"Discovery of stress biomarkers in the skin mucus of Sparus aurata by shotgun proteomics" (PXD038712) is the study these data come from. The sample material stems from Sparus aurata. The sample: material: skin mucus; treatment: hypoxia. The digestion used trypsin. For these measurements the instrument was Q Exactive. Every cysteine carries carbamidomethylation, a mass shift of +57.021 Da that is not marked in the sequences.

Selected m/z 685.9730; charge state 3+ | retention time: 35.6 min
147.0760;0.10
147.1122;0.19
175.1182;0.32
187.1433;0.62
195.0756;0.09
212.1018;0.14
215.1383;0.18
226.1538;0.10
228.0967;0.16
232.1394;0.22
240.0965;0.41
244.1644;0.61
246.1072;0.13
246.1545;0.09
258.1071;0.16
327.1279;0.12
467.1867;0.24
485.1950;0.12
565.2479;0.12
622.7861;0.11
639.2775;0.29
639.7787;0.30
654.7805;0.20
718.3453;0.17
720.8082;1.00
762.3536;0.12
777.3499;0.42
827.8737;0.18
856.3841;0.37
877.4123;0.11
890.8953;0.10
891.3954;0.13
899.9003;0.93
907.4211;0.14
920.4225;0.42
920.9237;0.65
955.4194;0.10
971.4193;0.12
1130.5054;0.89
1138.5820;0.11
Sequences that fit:
1) EQSGTIYMQNADEERER [99%]
Elemental formula: C82H130N26O34S
Theoretical neutral mass: 2054.8963 Da
Share of listed intensity explained: 58%
Backbone bonds with an ion: 8 of 16
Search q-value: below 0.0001
Protein: Nuclear pore glycoprotein p62 (NUP62, A0A671YQY3)
Species: Sparus aurata
Stretches of unproven order: E1-Q2, M8-D12, E13-E16
Assigned peaks:
175.1182 y1
187.1433 int TI-CO
215.1383 int TI
228.0967 int SGT-H2O
240.0965 b2-H2O
246.1072 int SGT
258.1071 b2
327.1279 b3-H2O
485.1950 b5-H2O
565.2479 y9-NH3 2+
639.2775 y10 2+
639.7787 y10 2+ 13C
718.3453 y5
720.8082 y11 2+
777.3499 y12 2+
827.8737 y13 2+
856.3841 y14 2+
890.8953 y15-H2O 2+
891.3954 y15-NH3 2+
899.9003 y15 2+
955.4194 y16-NH3 2+